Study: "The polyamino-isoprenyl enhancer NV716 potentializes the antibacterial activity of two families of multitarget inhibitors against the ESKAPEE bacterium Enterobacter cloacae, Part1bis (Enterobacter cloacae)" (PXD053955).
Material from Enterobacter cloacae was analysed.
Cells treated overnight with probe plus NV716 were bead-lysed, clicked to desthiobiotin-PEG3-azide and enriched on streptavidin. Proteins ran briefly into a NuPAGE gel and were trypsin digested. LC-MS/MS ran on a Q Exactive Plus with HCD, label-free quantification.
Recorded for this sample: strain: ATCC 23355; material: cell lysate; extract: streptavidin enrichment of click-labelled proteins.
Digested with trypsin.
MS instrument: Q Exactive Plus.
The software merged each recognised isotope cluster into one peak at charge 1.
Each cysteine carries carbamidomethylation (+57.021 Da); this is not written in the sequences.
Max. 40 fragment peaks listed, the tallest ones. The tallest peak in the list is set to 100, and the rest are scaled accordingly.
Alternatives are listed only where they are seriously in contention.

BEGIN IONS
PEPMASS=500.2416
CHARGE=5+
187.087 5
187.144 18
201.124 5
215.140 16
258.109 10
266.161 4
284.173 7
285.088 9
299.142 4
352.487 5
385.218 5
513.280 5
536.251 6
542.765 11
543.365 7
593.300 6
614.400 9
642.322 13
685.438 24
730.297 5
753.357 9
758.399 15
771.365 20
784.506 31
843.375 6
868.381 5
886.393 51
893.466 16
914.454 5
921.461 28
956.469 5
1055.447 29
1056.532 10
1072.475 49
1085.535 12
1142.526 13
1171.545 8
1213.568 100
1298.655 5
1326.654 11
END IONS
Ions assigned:
284.173 → y(2) +HK
385.218 → y(3) +T
513.280 → y(4) +Q
642.322 → y(5) +E
771.365 → y(6) +E
886.393 → y(7) +D
1072.475 → y(8) +W
1171.545 → y(9) +V
258.109 → b(3) +AAD
758.399 → b(7)
921.461 → b(8) +Y
542.765 → b(9)++ +Y
1213.568 → b(10) +E
1326.654 → b(11) +I
266.161 → y(2)-H2O
753.357 → y(6)-H2O
868.381 → y(7)-H2O
1055.447 → y(8)-NH3
893.466 → a(8)
1298.655 → a(11)
Possible peptides:
* AADLLHHYYEIVWDEEQTHK (99%)
PTMs: none
Molecular formula: C114H161N29O35
Matched intensity: 67%
Species: Enterobacter cloacae
Observed mass: 2496.172 Da
Order taken from the database: A1-D3, L4-H7, H19-K20